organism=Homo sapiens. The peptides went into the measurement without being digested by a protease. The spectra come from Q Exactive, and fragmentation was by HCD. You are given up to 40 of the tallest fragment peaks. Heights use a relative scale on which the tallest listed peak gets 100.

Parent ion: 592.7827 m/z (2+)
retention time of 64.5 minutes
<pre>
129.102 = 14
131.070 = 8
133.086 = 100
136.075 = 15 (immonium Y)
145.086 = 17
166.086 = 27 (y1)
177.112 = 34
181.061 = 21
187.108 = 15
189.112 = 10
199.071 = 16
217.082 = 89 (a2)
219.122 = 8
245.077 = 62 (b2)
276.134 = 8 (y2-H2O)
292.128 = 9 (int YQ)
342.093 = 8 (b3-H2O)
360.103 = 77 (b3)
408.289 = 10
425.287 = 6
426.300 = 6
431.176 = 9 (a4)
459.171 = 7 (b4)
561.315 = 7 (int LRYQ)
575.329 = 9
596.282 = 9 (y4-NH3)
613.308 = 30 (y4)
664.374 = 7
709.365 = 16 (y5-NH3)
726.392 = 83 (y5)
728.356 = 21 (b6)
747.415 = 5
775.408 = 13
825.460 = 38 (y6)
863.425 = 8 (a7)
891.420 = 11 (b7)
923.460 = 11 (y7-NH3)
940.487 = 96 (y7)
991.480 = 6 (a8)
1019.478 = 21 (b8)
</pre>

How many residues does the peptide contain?
9 residues long.

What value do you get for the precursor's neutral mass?
Take the m/z, subtract 1.00728, multiply what remains by 2, and you get 1183.551 Da.

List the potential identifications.
- DEDVLRYQF (confident)

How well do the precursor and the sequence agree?
Theoretical m/z 592.7828; mass error -0.1 ppm.

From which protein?
RING-type E3 ubiquitin-protein ligase PPIL2 (PPIL2, Q13356), residues 267 to 275.

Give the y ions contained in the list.
y1, y4, y5, y6 and y7.